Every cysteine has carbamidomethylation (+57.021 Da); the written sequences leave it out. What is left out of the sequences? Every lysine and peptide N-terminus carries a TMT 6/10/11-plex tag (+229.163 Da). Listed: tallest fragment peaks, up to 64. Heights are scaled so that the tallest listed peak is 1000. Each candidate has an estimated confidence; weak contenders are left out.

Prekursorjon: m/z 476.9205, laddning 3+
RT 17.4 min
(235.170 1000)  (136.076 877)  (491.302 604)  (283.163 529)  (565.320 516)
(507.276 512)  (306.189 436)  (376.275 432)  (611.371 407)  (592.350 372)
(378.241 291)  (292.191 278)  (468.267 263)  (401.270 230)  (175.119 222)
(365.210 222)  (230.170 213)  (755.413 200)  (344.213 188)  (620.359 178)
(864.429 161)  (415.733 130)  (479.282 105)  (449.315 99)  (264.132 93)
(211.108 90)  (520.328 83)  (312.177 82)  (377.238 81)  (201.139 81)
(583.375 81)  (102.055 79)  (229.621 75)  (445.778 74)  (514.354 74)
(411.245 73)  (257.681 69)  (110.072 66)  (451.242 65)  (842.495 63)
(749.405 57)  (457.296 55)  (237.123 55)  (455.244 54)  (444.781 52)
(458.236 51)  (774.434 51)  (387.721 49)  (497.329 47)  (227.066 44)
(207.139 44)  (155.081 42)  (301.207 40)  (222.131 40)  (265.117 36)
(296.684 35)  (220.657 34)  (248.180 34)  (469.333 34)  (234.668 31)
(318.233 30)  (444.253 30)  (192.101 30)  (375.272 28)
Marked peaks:
102.055  imm(E)
110.072  imm(H)
136.076  imm(Y)
175.119  y1
230.170  tag ion
283.163  y5^2
312.177  y2
344.213  b1
411.245  y3
451.242  y4-NH3
468.267  y4
479.282  a2
507.276  b2
565.320  y5
620.359  b3
749.405  b4
864.429  b5
Proposed peptides:
* NYIEDPGVHR 99%
Formula: C60[13C]4H98N17[15N]O19 | Monoisotopic mass: 1427.7360 Da | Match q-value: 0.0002 | Protein match: Uracil permease (DQK91_11475, A0A6P1ZGP3) | Residues: 254-263 | Measured neutral mass: 1427.740 Da | Stretches of unproven order: none

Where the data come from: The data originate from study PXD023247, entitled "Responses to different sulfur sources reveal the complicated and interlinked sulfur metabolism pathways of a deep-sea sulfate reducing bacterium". Organism of origin: Oceanidesulfovibrio marinus. Sample details: run type: fraction series; strain: CS1; material: cells. The peptides result from digestion with trypsin. For these measurements the instrument was Q Exactive Plus and fragmentation was done by HCD.